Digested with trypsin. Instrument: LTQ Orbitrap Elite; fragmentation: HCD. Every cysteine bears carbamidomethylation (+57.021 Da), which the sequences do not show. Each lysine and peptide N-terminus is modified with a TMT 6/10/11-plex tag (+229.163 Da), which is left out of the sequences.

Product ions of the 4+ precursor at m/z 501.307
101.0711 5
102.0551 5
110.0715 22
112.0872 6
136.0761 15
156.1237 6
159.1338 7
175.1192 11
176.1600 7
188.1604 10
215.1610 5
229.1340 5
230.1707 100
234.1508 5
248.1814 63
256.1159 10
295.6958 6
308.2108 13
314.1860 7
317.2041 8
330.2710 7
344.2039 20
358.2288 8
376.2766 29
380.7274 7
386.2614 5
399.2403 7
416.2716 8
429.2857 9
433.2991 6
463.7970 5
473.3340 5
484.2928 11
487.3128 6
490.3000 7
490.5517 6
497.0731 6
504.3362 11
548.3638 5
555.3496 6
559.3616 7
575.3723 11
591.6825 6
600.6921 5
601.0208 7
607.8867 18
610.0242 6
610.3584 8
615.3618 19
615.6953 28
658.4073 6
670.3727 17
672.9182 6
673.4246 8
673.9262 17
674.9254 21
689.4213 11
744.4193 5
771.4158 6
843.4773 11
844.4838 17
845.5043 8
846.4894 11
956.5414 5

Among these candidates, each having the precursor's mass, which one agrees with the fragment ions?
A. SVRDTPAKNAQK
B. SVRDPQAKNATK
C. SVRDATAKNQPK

Answer: A
Count of matched b and y ions: 11 for A, 6 for B and 7 for C.

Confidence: very strong
Fragment matches:
101.07,immonium Q
112.09,immonium R-NH3
230.17,cleaved tag
317.20,b1
344.20,b4++
376.28,y1
416.27,b2
487.31,y2-NH3
504.34,y2
555.35,b3-NH3
559.36,y6++
575.37,y3
607.89,y7++
658.41,y8++
670.37,b4-NH3
689.42,y4
771.42,b5-NH3
956.54,b7